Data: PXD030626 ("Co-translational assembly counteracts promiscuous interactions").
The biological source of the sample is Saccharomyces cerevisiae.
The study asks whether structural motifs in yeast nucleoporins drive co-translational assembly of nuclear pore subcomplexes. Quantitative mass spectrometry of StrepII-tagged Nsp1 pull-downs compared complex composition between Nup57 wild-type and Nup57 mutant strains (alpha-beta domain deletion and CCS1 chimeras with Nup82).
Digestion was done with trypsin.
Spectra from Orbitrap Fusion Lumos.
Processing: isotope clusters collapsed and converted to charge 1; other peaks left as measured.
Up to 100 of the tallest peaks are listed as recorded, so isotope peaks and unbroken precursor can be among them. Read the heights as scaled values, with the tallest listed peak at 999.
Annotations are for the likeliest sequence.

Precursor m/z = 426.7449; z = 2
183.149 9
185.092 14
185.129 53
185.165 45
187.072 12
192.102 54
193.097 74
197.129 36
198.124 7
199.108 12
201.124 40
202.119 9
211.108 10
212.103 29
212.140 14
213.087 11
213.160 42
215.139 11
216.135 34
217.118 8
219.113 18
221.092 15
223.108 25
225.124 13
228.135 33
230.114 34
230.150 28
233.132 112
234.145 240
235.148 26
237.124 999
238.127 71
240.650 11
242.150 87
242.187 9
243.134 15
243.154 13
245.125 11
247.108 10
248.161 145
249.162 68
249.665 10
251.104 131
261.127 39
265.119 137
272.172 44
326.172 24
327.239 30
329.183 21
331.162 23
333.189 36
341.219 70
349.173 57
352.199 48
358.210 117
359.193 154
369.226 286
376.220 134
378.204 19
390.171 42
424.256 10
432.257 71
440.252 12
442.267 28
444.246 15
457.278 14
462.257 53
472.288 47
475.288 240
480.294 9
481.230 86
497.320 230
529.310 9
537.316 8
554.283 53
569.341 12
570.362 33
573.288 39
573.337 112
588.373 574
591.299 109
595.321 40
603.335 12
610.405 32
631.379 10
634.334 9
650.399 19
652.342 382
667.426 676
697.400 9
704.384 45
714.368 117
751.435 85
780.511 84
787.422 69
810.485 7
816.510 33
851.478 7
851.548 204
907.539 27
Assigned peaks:
248.161: y2
376.220: y3
475.288: y4
588.373: y5
751.435: y6
265.119: b2
378.204: b3
230.150: y2-H2O
358.210: y3-H2O
359.193: y3-NH3
457.278: y4-H2O
570.362: y5-H2O
247.108: b2-H2O
237.124: a2
329.183: VQT internal
341.219: LVQ internal
442.267: LVQT internal
238.127: a2+i
Rank 1: TYLVQTK, good, 90%
Calculated monoisotopic mass: 851.4753 Da; Mass error: -0.0 ppm; Bond coverage: 5 of 6; From protein: Threonine--tRNA ligase, cytoplasmic (THS1, P04801); Observed mass: 851.475 Da